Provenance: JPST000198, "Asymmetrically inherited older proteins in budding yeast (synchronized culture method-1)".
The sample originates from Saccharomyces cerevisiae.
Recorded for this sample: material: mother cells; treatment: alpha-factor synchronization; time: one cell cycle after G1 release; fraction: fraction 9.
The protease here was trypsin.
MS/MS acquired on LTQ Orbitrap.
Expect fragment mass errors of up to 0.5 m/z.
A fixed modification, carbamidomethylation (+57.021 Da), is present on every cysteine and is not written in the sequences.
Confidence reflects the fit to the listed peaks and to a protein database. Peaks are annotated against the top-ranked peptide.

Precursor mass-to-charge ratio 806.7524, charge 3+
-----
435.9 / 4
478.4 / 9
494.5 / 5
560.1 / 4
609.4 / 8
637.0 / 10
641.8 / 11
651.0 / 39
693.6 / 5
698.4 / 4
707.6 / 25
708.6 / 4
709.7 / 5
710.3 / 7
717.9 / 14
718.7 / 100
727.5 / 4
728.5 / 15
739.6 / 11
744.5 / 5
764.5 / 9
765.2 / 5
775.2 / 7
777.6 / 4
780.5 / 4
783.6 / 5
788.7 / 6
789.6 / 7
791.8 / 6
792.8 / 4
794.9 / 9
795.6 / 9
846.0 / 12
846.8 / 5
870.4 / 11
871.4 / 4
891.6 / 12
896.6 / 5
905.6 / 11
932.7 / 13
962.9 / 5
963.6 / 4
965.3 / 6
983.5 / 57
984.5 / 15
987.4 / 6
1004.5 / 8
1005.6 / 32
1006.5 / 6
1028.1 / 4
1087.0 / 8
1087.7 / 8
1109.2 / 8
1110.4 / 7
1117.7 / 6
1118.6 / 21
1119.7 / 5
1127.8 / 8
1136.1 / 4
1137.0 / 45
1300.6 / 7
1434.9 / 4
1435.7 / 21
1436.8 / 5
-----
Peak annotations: 494.5 = y(4) | 870.4 = y(7) +FTK | 435.9 = y(7) 2+ | 651.0 = y(11) 2+ | 1118.6 = b(10) | 962.9 = b(17) 2+ | 1137.0 = b(20) 2+ +SFL | 641.8 = y(11)-H2O 2+ | 987.4 = b(9)-NH3 | 871.4 = y(7) M+1 | 1119.7 = b(10) M+1
Sequence: SEGHLKHQSNSITEFTKSFLK (prob. 0.90)
Chemical formula: C107H168N30O34
Theoretical neutral mass: 2417.2339 Da
Precursor error: +0.6 ppm
Matched intensity: 21%
Cleavages seen: 4 of 20
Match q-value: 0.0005
Residues whose order the peaks leave open: S1-N10, S11-E14, F15-K17, S18-L20